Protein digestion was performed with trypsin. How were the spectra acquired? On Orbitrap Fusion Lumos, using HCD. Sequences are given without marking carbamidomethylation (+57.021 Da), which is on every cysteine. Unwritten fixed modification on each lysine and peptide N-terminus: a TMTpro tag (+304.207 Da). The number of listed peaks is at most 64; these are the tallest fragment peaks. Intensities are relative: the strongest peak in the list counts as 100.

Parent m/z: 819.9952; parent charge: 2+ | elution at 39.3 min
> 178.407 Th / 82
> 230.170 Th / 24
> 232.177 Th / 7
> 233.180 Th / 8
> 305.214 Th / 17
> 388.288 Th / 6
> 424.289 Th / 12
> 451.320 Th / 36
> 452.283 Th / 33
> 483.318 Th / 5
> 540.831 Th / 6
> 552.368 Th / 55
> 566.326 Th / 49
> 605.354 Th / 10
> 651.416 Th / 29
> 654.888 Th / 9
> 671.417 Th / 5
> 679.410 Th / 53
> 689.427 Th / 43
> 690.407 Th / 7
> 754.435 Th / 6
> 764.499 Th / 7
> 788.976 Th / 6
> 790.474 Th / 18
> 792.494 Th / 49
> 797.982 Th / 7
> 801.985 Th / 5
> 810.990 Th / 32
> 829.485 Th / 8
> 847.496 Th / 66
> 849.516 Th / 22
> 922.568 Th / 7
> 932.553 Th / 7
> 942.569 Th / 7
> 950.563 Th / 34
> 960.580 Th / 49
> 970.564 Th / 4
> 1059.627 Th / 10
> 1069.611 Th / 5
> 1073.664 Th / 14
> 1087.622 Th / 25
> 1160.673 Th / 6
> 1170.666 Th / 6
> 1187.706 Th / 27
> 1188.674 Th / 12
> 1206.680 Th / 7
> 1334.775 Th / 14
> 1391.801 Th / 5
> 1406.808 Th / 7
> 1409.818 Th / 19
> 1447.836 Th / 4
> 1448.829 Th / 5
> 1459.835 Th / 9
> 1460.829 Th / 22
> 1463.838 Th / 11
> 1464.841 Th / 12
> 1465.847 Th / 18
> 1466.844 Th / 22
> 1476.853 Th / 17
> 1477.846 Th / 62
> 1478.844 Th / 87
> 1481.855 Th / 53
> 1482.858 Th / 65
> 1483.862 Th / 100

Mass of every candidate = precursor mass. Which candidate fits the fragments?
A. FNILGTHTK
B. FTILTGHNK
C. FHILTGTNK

A - FNILGTHTK.

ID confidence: 99%
Assignments: 305.21 whole tag, 424.29 a1, 451.32 y1, 452.28 b1, 552.37 y2, 566.33 b2, 651.42 a3, 671.42 y3-H2O, 679.41 b3, 689.43 y3, 764.50 a4, 790.47 y4, 792.49 b4, 810.99 precursor-H2O^2, 829.49 y5-H2O, 847.50 y5, 849.52 b5, 922.57 a6, 932.55 b6-H2O, 942.57 y6-H2O, 950.56 b6, 960.58 y6, 1059.63 a7, 1069.61 b7-H2O, 1073.66 y7, 1087.62 b7, 1160.67 a8, 1170.67 b8-H2O, 1187.71 y8, 1188.67 b8